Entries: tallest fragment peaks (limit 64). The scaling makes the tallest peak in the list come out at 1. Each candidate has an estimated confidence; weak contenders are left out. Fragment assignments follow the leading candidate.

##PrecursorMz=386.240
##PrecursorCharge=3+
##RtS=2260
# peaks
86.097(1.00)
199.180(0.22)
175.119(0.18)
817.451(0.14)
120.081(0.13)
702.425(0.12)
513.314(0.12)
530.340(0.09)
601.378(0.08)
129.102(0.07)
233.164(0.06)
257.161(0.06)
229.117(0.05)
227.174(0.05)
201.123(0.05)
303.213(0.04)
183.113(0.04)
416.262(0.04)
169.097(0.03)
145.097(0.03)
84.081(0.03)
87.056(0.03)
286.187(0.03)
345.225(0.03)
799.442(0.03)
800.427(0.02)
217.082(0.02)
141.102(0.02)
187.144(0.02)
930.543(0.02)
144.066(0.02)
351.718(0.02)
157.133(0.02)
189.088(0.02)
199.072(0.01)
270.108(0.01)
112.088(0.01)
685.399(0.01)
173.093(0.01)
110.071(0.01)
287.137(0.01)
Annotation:
175.119 y1+ +R
303.213 y2+ +K
530.340 y4+ +NI
601.378 y5+ +A
702.425 y6+ +T
351.718 y6++
817.451 y7+ +D
930.543 y8+ +L
227.174 b2+ +IL
286.187 y2-NH3+
513.314 y4-NH3+
257.161 y4-NH3++
685.399 y6-NH3+
799.442 y7-H2O+
800.427 y7-NH3+
199.180 a2+
145.097 internal TA-CO
173.093 internal TA
189.088 internal DT-CO
199.072 internal DT-H2O
201.123 internal LD-CO
217.082 internal DT
229.117 internal LD
287.137 internal TAN
84.081 immonium K-NH3
86.097 immonium L/I
87.056 immonium N
112.088 immonium R-NH3
Putative peptide: ILLDTANIKR (firm)
Formula: C51H93N15O15
Matched intensity: 83%
Backbone bonds with an ion: 7 of 9
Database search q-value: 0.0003

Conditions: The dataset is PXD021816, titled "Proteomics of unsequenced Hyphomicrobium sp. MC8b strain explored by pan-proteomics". The sample was prepared from Hyphomicrobium sp. MC8b. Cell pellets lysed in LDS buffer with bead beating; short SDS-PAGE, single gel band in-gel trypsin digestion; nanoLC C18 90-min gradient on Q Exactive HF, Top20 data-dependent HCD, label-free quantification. Recorded for this sample: strain: MC8b; material: cells; medium: mineral minimal medium; time: exponential phase; genome: PRJEB40967. Peptides were generated by digestion with trypsin. Recorded on Q Exactive HF.